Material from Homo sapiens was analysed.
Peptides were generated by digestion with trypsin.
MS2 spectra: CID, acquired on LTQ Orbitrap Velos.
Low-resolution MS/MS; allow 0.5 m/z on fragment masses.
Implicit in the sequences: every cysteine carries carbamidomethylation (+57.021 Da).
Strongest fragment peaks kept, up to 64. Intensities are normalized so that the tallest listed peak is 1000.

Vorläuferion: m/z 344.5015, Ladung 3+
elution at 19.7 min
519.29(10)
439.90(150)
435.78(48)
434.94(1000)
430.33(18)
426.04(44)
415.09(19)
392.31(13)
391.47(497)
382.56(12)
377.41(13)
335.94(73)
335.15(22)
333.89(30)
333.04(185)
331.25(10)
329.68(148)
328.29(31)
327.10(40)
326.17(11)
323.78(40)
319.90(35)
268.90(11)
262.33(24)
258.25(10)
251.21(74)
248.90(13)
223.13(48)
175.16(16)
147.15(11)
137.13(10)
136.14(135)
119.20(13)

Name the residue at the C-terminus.
R, arginine.

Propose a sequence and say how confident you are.
YSDR(me)FSSR
Confidence in the match: very high
Other contenders: none

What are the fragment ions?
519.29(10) ?
439.90(150) ?
435.78(48) ?
434.94(1000) y7++
430.33(18) ?
426.04(44) ?
415.09(19) ?
392.31(13) ?
391.47(497) y6++
382.56(12) ?
377.41(13) ?
335.94(73) ?
335.15(22) ?
333.89(30) ?
333.04(185) ?
331.25(10) ?
329.68(148) ?
328.29(31) ?
327.10(40) ?
326.17(11) ?
323.78(40) ?
319.90(35) ?
268.90(11) ?
262.33(24) y2
258.25(10) ?
251.21(74) b2
248.90(13) ?
223.13(48) ?
175.16(16) ?
147.15(11) ?
137.13(10) ?
136.14(135) immonium Y
119.20(13) ?

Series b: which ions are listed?
b2.

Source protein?
Serine/arginine-rich splicing factor 5 (SRSF5, Q13243), residues 85 to 92.

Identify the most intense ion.
The peak at m/z 434.94 is assigned to y7++, which represents the last 7 residues (SDRFSSR), charge 2+.